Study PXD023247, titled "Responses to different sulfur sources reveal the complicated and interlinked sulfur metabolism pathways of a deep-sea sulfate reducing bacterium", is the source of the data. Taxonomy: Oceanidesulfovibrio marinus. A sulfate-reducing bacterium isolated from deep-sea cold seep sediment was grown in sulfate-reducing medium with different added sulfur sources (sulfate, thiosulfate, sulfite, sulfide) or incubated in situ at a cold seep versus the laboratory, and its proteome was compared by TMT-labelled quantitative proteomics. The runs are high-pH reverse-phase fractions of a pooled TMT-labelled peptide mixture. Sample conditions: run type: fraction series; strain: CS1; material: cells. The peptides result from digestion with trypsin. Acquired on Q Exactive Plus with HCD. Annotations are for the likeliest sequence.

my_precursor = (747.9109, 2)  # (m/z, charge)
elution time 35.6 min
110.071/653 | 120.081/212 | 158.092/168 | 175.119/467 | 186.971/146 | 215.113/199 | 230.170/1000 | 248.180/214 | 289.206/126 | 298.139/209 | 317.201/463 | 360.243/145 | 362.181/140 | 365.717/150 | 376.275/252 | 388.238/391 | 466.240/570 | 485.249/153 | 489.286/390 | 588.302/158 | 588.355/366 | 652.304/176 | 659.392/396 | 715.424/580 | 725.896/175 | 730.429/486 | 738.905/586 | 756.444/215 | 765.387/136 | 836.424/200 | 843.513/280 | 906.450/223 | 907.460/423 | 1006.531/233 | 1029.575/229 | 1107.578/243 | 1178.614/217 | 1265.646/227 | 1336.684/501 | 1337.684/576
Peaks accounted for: y1 = 175.119, y4 = 466.240, y6 = 652.304, y7 = 765.387, y8 = 836.424, y9 = 907.460, y10 = 1006.531, y11 = 1107.578, y12 = 1178.614, b1 = 317.201, b2 = 388.238, b3 = 489.286, b4 = 588.355, b5 = 659.392, b6 = 730.429, b7 = 843.513, b9 = 1029.575, y1-NH3 = 158.092, y2-NH3 = 215.113, y3-NH3 = 362.181, a1 = 289.206, a2 = 360.243, p-H2O++ = 738.905, imm(F) = 120.081, whole tag = 230.170
Call: (+229.16)-SATVAALGESFGR - 99%
Error: +2.1 ppm; Matched intensity: 65%; Cleavages seen: 9 of 12; Source protein: Formate dehydrogenase-N subunit alpha (fdnG, A0ABX6NIA5); Location: 191-203; Organism: Oceanidesulfovibrio marinus; Precursor neutral mass: 1493.807 Da; Cleavage: one end was not made by the enzyme